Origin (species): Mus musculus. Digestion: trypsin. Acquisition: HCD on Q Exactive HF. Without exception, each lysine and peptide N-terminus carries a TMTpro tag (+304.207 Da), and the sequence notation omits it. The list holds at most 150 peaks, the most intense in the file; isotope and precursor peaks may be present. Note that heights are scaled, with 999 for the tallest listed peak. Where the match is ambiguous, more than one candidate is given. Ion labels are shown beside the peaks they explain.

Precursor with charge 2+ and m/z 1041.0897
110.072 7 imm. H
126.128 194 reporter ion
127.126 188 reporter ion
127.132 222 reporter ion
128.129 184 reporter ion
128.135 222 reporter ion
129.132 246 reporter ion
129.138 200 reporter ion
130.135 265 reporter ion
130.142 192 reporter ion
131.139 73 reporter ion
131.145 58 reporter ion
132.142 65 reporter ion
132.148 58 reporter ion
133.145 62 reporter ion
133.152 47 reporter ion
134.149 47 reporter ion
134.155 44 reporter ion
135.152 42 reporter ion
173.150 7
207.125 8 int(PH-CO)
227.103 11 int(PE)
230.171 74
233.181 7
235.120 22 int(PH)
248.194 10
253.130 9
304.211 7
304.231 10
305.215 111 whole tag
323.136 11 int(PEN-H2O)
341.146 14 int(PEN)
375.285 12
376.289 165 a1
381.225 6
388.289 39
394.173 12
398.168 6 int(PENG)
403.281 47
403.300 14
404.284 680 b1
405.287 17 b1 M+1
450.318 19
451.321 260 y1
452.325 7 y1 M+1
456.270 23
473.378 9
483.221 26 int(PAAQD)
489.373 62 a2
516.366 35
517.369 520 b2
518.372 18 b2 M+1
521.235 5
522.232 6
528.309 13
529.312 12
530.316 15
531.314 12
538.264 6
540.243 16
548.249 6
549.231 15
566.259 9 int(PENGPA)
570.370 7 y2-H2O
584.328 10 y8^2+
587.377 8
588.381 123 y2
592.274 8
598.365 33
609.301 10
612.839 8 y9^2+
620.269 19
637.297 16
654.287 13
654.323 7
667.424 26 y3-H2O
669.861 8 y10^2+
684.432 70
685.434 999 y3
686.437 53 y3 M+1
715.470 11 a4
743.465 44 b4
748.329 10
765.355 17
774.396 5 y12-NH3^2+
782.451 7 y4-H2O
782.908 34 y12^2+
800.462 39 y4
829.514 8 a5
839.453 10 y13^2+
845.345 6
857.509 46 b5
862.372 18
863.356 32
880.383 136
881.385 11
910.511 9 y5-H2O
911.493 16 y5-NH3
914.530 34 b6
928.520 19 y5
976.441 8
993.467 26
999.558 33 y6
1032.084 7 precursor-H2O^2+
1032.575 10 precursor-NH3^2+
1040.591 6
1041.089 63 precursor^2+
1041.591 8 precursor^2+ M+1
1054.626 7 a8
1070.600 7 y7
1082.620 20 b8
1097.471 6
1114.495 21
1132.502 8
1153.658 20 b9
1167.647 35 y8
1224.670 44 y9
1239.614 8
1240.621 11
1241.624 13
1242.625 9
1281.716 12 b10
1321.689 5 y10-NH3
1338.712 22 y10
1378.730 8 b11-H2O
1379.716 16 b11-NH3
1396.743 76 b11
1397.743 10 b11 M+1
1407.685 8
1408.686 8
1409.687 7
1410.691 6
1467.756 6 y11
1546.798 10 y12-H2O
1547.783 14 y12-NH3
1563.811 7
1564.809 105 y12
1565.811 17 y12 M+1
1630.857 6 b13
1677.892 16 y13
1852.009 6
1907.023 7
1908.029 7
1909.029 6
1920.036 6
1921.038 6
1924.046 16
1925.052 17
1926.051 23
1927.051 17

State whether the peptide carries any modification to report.
None to report.

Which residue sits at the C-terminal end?
Lysine [K].

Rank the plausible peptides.
VIPENGPAAQDPHK (high)

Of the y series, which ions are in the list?
y1, y2, y3, y4, y5, y6, y7, y8, y9, y10, y11, y12 and y13.

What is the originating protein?
2-oxoglutarate dehydrogenase complex component E1 (Ogdh, Q60597), residues 884 to 897.